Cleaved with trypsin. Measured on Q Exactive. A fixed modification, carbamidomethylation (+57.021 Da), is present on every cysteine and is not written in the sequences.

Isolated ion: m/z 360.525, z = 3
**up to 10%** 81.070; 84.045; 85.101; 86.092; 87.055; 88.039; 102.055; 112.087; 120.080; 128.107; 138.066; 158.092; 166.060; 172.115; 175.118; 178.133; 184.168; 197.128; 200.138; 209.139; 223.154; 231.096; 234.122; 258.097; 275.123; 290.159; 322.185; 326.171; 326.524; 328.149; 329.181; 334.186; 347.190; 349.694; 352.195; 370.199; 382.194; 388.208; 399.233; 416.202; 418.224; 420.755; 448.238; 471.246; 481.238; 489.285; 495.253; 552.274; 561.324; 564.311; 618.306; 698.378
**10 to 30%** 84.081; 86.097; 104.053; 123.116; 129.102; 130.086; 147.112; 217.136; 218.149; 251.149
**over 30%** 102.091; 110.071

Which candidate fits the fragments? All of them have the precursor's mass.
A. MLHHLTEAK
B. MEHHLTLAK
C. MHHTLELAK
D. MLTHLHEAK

MLHHLTEAK, option A. Matched ions (b and y): 8 for A, 2 for B, 2 for C and 4 for D.

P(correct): 99%
Assigned peaks: y1 at 147.112, y2 at 218.149, y3 at 347.190, y4 at 448.238, y5 at 561.324, y6 at 698.378, y6²⁺ at 349.694, y7²⁺ at 418.224, y1-H2O at 129.102, y1-NH3 at 130.086, y2-H2O at 200.138, y3-H2O at 329.181, a2 at 217.136, int HLT-H2O at 334.186, int HLT at 352.195, int LHH at 388.208, int HLTE at 481.238, imm E-H2O at 84.045, imm K-NH3 at 84.081, imm L/I at 86.097, imm E at 102.055, imm M at 104.053, imm H at 110.071